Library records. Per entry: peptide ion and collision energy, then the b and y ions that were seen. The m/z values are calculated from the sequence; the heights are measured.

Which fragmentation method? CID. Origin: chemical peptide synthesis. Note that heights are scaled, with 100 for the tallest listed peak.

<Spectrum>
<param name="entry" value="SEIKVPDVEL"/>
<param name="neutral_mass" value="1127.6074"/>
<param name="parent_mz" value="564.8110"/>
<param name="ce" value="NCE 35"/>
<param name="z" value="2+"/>
<mz_values>217.08 261.14 279.17 330.17 360.21 385.21 400.23 434.74 456.77 458.26 475.24 499.26 521.29 557.33 572.29 654.38 671.36 769.41 799.46 868.48 912.54 997.52</mz_values>
<intensity_values>17 10 1 10 2 1 1 13 4 14 2 100 4 38 27 3 10 7 17 48 25 27</intensity_values>
<annotation>"b2" "y2" "b5^2+" "b3" "y3" "b7^2+" "y7^2+" "b8^2+" "y8^2+" "b4" "y4" "b9^2+" "y9^2+" "b5" "y5" "b6" "y6" "b7" "y7" "b8" "y8" "b9"</annotation>
</Spectrum>

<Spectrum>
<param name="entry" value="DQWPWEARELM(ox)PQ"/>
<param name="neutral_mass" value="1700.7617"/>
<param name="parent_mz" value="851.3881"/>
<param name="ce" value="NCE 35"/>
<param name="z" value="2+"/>
<mz_values>244.09 244.13 391.16 395.20 430.17 495.24 504.25 527.22 588.28 633.29 636.81 713.30 729.83 729.85 778.35 789.39 793.87 842.35 860.43 913.38 989.47 1069.48 1175.55 1198.53 1272.60 1311.61 1458.65 1458.68 1555.70</mz_values>
<intensity_values>14 14 7 1 6 1 1 1 1 1 7 1 42 42 4 7 2 8 6 4 3 3 2 2 35 19 100 100 1</intensity_values>
<annotation>"b2" "y2" "y3" "y6^2+" "b3" "y8^2+" "y4" "b4" "y9^2+" "y5" "y10^2+" "b5" "b11^2+" "y11^2+" "b12^2+" "y6" "y12^2+" "b6" "y7" "b7" "y8" "b8" "y9" "b9" "y10" "b10" "b11" "y11" "b12"</annotation>
</Spectrum>

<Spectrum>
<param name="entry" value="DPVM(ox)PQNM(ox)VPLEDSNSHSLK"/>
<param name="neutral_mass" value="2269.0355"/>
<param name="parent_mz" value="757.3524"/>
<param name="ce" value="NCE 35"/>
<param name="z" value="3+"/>
<mz_values>260.20 286.16 312.16 343.19 347.23 386.70 444.21 459.19 484.29 508.74 556.24 565.28 571.32 613.80 663.34 684.30 685.36 772.39 798.35 887.42 906.43 945.38 1005.93 1016.46 1044.45 1062.47 1078.01 1129.55 1141.50 1226.60 1254.59 1325.67 1383.63 1498.66 1586.75 1699.73 1786.76 1811.86</mz_values>
<intensity_values>1 1 5 1 1 1 1 14 1 2 1 1 2 28 3 2 2 2 4 5 100 7 2 5 10 2 1 1 1 21 1 1 1 1 1 1 1 1</intensity_values>
<annotation>"y2" "y5^2+" "b3" "y6^2+" "y3" "y7^2+" "y8^2+" "b4" "y4" "y9^2+" "b5" "y10^2+" "y5" "y11^2+" "y12^2+" "b6" "y6" "y7" "b7" "y8" "y16^2+" "b8" "b18^2+" "y9" "b9" "b19^2+" "y19^2+" "y10" "b10" "y11" "b11" "y12" "b12" "b13" "y14" "b15" "b16" "y16"</annotation>
</Spectrum>

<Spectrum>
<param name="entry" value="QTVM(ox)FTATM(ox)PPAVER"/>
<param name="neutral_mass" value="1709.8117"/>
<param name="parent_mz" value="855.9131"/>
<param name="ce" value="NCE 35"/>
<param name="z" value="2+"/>
<mz_values>304.16 329.18 403.23 408.21 474.27 476.22 494.25 571.32 618.31 623.29 668.37 691.83 724.33 741.36 791.88 795.37 815.41 896.42 916.46 987.49 1043.45 1088.54 1140.51 1235.61 1237.56 1308.60 1382.64 1407.66 1481.71 1536.71 1582.76</mz_values>
<intensity_values>5 1 3 1 2 2 1 4 1 3 100 3 4 6 9 3 36 3 18 15 19 15 1 9 2 1 5 3 1 2 1</intensity_values>
<annotation>"y2" "b3" "y3" "y7^2+" "y4" "b4" "y9^2+" "y5" "y11^2+" "b5" "y6" "y12^2+" "b6" "y13^2+" "y14^2+" "b7" "y7" "b8" "y8" "y9" "b9" "y10" "b10" "y11" "b11" "b12" "y12" "b13" "y13" "b14" "y14"</annotation>
</Spectrum>